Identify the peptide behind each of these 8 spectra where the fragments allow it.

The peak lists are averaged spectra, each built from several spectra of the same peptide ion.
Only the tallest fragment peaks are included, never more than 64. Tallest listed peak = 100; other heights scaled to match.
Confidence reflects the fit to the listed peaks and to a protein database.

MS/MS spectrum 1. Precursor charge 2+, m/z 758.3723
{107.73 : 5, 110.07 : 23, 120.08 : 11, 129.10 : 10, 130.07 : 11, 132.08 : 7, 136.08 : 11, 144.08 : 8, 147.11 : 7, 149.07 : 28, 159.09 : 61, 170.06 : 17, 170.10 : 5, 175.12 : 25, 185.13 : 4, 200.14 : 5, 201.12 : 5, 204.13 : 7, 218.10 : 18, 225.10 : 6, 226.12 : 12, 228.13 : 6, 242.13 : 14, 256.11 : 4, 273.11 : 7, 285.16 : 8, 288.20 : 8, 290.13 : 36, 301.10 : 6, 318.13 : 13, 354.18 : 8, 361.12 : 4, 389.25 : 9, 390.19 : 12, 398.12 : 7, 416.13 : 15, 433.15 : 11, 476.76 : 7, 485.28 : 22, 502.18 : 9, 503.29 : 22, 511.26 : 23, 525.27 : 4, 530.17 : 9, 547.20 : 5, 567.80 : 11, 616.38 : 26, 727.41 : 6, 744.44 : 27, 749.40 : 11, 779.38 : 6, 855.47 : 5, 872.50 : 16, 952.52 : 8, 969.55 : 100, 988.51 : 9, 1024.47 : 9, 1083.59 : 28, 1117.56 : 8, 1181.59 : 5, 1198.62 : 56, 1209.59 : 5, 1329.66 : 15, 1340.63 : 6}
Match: WMDNPQQLNTIR
ID confidence: 65%
Alternative assignments: WMDNPQQLNTLR - 30%
Peak labels for the leading candidate: [(159.09, "Imm-W"), (175.12, "y1"), (200.14, "LN-CO internal"), (226.12, "PQ internal"), (228.13, "LN internal"), (288.20, "y2"), (290.13, "a2"), (318.13, "b2"), (354.18, "PQQ internal"), (361.12, "MDN internal"), (389.25, "y3"), (433.15, "b3"), (476.76, "y8-NH3²⁺"), (485.28, "y8²⁺"), (503.29, "y4"), (530.17, "b4-NH3"), (547.20, "b4"), (616.38, "y5"), (727.41, "y6-NH3"), (744.44, "y6"), (855.47, "y7-NH3"), (872.50, "y7"), (952.52, "y8-NH3"), (969.55, "y8"), (1083.59, "y9"), (1181.59, "y10-NH3"), (1198.62, "y10"), (1329.66, "y11")]

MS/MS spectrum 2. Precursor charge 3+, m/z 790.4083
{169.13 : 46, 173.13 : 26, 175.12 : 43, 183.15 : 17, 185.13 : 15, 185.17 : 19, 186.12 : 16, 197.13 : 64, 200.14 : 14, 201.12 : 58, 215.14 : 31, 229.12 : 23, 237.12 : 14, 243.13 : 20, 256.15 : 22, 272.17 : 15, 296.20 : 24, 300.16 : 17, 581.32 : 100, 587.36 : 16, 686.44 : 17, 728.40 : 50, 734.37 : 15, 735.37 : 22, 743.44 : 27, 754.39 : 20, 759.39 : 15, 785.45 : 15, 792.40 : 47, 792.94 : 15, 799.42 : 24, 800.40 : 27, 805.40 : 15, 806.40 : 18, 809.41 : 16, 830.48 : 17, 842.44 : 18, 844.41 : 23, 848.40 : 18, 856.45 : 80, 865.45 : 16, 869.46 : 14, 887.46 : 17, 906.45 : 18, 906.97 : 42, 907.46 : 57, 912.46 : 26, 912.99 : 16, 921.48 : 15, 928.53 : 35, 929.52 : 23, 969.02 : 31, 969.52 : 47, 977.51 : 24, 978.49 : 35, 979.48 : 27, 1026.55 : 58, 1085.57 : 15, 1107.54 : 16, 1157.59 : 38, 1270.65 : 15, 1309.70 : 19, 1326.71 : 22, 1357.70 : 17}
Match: EALNLP[Oxidation]VVC[Carbamidomethyl]SLMGLGAFPATHR
ID confidence: 90%
Alternative assignments: EALNLPVVC[Carbamidomethyl]SLM[Oxidation]GLGAFPATHR - 5%
Matched intensity: 30% | Protein: Acetolactate synthase isozyme 3 large subunit (ilvI, P00893)
Peak labels for the leading candidate: [(175.12, "y1"), (581.32, "y5"), (728.40, "y6"), (759.39, "y14²⁺"), (799.42, "y7"), (800.40, "y15-NH3²⁺"), (856.45, "y8"), (906.45, "y17-NH3²⁺"), (969.52, "y9"), (1026.55, "y10"), (1157.59, "y11"), (1357.70, "y13")]

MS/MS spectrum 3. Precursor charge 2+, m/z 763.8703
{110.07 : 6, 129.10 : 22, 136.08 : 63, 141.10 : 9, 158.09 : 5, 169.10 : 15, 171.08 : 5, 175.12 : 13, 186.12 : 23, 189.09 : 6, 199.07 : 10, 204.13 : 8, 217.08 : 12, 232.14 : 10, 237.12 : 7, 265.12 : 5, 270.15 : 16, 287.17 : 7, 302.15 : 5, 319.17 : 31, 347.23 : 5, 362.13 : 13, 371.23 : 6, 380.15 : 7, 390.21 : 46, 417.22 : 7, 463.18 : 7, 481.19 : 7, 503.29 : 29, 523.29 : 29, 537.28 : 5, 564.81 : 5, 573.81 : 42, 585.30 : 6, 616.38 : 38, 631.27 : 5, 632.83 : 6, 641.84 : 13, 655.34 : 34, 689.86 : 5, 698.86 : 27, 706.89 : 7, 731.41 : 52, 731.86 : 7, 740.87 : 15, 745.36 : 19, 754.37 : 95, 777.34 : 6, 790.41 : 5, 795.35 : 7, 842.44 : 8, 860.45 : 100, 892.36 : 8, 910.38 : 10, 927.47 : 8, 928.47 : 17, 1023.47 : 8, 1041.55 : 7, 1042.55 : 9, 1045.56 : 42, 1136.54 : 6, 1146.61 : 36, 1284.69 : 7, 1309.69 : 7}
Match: ESYTK[Carboxymethyl]EDLLASGR
ID confidence: 99%
Matched intensity: 43% | Protein: 3-hydroxydecanoyl-[acyl-carrier-protein] dehydratase (fabA, P0A6Q3)
Peak labels: [(136.08, "Imm-Y"), (158.09, "y1-NH3"), (175.12, "y1"), (189.09, "a2"), (199.07, "b2-H2O"), (217.08, "b2"), (232.14, "y2"), (237.12, "YT-CO internal"), (265.12, "YT internal"), (302.15, "y3-NH3"), (319.17, "y3"), (362.13, "b3-H2O"), (380.15, "b3"), (390.21, "y4"), (463.18, "b4-H2O"), (481.19, "b4"), (503.29, "y5"), (616.38, "y6"), (731.41, "y7"), (842.44, "y8-H2O"), (860.45, "y8")]

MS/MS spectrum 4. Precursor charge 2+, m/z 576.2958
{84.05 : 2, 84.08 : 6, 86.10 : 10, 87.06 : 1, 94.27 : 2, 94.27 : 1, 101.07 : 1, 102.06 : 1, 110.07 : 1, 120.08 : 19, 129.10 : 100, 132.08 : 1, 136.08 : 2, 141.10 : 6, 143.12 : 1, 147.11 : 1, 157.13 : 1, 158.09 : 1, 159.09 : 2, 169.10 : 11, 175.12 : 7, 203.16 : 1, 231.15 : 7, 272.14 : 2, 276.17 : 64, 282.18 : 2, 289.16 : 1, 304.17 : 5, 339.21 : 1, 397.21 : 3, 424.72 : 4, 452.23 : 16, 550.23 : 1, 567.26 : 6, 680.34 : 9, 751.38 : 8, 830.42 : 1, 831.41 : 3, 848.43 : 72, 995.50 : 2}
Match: [Carbamidomethyl]-VFPAIDYNR
ID confidence: 99%
Matched intensity: 92% | Protein: Transcription termination factor Rho (rho, P0AG30)
Peak labels: [(86.10, "Imm-L/I"), (87.06, "Imm-N"), (120.08, "Imm-F"), (129.10, "a1"), (136.08, "Imm-Y"), (141.10, "PA-CO internal"), (158.09, "y1-NH3"), (169.10, "PA internal"), (175.12, "y1"), (272.14, "y2-NH3"), (276.17, "a2"), (282.18, "PAI internal"), (289.16, "y2"), (304.17, "b2"), (397.21, "PAID internal"), (424.72, "y7²⁺"), (452.23, "y3"), (550.23, "y4-NH3"), (567.26, "y4"), (680.34, "y5"), (751.38, "y6"), (830.42, "y7-H2O"), (831.41, "y7-NH3"), (848.43, "y7"), (995.50, "y8")]

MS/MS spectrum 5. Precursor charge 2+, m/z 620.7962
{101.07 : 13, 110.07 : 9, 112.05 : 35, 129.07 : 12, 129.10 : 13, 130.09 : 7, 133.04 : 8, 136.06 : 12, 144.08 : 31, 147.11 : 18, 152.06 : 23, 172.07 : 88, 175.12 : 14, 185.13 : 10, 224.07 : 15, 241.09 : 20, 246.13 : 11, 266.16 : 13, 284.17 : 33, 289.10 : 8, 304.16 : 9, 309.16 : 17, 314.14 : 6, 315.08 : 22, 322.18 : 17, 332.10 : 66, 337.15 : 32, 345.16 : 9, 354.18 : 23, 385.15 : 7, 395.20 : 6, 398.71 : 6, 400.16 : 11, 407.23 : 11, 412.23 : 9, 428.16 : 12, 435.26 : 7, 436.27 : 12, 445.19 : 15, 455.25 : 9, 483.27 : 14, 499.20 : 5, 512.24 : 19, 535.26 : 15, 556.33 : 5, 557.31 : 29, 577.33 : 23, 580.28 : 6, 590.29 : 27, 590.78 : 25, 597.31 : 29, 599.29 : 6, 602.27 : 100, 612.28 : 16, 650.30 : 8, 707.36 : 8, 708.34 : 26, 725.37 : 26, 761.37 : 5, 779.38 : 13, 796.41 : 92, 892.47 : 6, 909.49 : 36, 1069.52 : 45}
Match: [Carbamyl]-QC[Carbamidomethyl]LAQNAQHK
ID confidence: 99%
Matched intensity: 57% | Protein: Putative carbamoyltransferase YgeW (ygeW, Q46803)
Peak labels: [(101.07, "Imm-Q"), (110.07, "Imm-H"), (129.10, "y1-H2O"), (130.09, "y1-NH3"), (133.04, "Imm-C(cam)"), (144.08, "a1"), (147.11, "y1"), (172.07, "b1"), (185.13, "LA internal"), (266.16, "y2-H2O"), (284.17, "y2"), (314.14, "AQN internal"), (315.08, "b2-NH3"), (332.10, "b2"), (345.16, "C[Carbamidomethyl]LA internal"), (395.20, "y3-NH3"), (398.71, "y7²⁺"), (412.23, "y3"), (428.16, "b3-NH3"), (445.19, "b3"), (455.25, "y8²⁺"), (483.27, "y4"), (499.20, "b4-NH3"), (535.26, "y9²⁺"), (580.28, "y5-NH3"), (597.31, "y5"), (612.28, "parent-NH3²⁺"), (708.34, "y6-NH3"), (725.37, "y6"), (779.38, "y7-NH3"), (796.41, "y7"), (892.47, "y8-NH3"), (909.49, "y8"), (1069.52, "y9")]

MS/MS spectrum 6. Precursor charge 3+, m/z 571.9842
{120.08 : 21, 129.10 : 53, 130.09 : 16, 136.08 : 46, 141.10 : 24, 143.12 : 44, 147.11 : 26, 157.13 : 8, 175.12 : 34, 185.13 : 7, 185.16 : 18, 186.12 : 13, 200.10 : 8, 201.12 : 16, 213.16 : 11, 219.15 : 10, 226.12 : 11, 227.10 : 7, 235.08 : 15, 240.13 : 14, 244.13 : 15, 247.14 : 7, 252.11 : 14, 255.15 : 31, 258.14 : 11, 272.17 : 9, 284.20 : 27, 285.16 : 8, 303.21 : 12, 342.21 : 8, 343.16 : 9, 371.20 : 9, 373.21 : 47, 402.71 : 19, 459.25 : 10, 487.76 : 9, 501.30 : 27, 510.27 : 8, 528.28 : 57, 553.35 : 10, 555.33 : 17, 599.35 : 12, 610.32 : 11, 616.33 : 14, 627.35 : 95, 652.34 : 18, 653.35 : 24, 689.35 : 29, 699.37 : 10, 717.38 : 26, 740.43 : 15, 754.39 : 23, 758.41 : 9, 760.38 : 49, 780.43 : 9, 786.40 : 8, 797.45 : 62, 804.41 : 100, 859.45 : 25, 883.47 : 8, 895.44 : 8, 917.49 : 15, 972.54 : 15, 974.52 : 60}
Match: [Carbamidomethyl]-KAGVDVLGISTDKPEK
ID confidence: 75%
Alternative assignments: K[Carbamidomethyl]AGVDVLGISTDKPEK - 15%
Protein: Peroxiredoxin Bcp (bcp, P0AE52)
Peak labels for the leading candidate: [(120.08, "b2-H2O²⁺"), (129.10, "y1-H2O"), (130.09, "y1-NH3"), (147.11, "y1"), (185.16, "VL-CO internal"), (186.12, "b1"), (201.12, "IS internal"), (213.16, "VL internal"), (227.10, "PE internal"), (240.13, "b2-NH3"), (244.13, "DK internal"), (258.14, "y2-H2O"), (284.20, "LGI internal"), (343.16, "AGVD internal"), (371.20, "GVDV internal"), (373.21, "y3"), (402.71, "y7²⁺"), (487.76, "y9²⁺"), (501.30, "y4"), (510.27, "b5-H2O"), (528.28, "b5"), (599.35, "a6"), (610.32, "b6-NH3"), (616.33, "y5"), (627.35, "b6"), (699.37, "y6-H2O"), (717.38, "y6"), (740.43, "b7"), (780.43, "b8-NH3"), (786.40, "y7-H2O"), (797.45, "b8"), (804.41, "y7"), (917.49, "y8"), (974.52, "y9")]

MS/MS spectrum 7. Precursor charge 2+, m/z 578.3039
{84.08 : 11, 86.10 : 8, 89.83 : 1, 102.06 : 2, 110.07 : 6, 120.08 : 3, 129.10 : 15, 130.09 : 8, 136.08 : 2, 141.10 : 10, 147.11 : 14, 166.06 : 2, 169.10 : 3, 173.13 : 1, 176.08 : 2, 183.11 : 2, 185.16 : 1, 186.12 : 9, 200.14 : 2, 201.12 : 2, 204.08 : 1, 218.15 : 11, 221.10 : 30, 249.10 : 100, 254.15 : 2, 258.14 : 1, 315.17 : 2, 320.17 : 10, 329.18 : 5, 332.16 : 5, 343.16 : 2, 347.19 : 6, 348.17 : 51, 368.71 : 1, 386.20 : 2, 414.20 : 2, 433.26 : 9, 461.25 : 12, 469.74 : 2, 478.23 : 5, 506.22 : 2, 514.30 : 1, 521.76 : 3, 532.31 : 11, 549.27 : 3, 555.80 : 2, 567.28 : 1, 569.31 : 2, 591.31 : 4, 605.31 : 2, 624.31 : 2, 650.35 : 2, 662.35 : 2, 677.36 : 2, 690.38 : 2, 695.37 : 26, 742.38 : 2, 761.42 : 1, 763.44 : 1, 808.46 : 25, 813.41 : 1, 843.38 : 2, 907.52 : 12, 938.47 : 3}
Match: ISAAAHSELT[Formyl]K
ID confidence: 60%
Alternative assignments: ISAAAHS[Formyl]ELTK - 30%
Peak labels for the leading candidate: [(84.08, "Imm-K-NH3"), (86.10, "Imm-L/I"), (102.06, "Imm-E"), (110.07, "Imm-H"), (129.10, "y1-H2O"), (130.09, "y1-NH3"), (147.11, "y1"), (173.13, "a2"), (183.11, "b2-H2O"), (201.12, "b2"), (254.15, "b3-H2O"), (258.14, "y2-H2O"), (521.76, "y10²⁺"), (605.31, "y5"), (742.38, "y6"), (813.41, "y7")]

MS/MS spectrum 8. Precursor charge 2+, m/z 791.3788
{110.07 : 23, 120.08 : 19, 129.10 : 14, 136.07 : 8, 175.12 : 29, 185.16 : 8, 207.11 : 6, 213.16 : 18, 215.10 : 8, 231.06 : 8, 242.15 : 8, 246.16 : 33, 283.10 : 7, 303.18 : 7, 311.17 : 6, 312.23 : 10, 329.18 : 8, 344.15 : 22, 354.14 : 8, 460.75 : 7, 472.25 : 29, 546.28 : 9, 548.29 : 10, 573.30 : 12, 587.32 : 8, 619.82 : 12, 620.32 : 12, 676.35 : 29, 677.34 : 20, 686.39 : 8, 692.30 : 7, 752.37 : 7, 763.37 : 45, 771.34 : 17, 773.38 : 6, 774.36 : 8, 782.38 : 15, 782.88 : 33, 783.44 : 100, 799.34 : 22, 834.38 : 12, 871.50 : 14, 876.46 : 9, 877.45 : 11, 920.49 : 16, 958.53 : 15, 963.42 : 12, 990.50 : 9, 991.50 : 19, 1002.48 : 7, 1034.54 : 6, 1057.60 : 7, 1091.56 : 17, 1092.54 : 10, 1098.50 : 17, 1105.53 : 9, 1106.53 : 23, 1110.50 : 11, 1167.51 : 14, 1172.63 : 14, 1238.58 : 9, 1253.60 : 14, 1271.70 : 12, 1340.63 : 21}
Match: GAISF[Deamidated]DNLSGASASQR
ID confidence: 99%
Matched intensity: 31% | Protein: Lipophilic envelope-spanning tunnel protein B (letB, P76272)
Peak labels: [(120.08, "Imm-F"), (175.12, "y1"), (242.15, "b3"), (303.18, "y2"), (311.17, "b4-H2O"), (329.18, "b4"), (548.29, "y5"), (676.35, "y7"), (677.34, "y7 M+1"), (763.37, "y8"), (782.38, "parent-H2O²⁺"), (782.88, "parent-NH3²⁺"), (876.46, "y9"), (963.42, "b10"), (990.50, "y10"), (1105.53, "y11"), (1253.60, "y12"), (1340.63, "y13")]

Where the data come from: Sample from Escherichia coli. For these spectra the fragmentation method was HCD.